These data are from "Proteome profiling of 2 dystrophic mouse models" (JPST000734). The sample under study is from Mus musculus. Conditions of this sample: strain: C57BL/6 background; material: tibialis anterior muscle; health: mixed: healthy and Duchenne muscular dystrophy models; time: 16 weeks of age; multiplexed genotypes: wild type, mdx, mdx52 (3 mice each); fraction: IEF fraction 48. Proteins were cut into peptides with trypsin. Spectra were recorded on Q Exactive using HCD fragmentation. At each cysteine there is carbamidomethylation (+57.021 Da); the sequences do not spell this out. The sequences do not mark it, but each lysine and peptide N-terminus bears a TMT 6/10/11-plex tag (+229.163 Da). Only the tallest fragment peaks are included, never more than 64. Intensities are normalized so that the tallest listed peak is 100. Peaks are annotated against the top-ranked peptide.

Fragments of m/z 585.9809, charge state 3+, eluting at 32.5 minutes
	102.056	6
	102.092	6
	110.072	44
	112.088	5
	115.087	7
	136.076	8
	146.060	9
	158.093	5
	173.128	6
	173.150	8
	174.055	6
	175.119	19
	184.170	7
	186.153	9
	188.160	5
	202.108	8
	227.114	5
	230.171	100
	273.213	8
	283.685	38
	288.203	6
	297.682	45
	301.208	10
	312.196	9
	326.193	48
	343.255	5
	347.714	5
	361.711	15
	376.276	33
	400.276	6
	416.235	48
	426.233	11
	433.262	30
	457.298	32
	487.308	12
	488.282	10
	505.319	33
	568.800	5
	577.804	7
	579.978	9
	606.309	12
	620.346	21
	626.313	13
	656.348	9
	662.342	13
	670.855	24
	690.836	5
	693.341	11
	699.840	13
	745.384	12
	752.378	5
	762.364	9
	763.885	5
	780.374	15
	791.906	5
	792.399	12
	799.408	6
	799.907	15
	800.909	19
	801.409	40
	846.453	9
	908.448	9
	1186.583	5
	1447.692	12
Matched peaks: y1 +K (376.276), y2 +E (505.319), y3 +D (620.346), y9(2+) (670.855), b1 +A (301.208), b2 +D (416.235), b3 +W(kyn) (606.309), b4 +S (693.341), b5 +S (780.374), b8(2+) +LSR (568.800), b9(2+) +D (626.313), b10(2+) +E (690.836), y2-H2O (487.308), y5-NH3 (846.453), y9-NH3(2+) (662.342), b5-H2O (762.364), a1 (273.213), a5 (752.378), prec-H2O(3+) (579.978), imm. E (102.056), imm. R-NH3 (112.088), intact tag (230.171)
What it could be:
1. ADW(kyn)SSLSRDEK (90%)
Explained intensity: 41% | Source protein: Cytochrome c oxidase subunit 4 isoform 1, mitochondrial (Cox4i1, P19783) | Protein positions: 68-78 | Species: Mus musculus | Residues the ladder does not order: L6-R8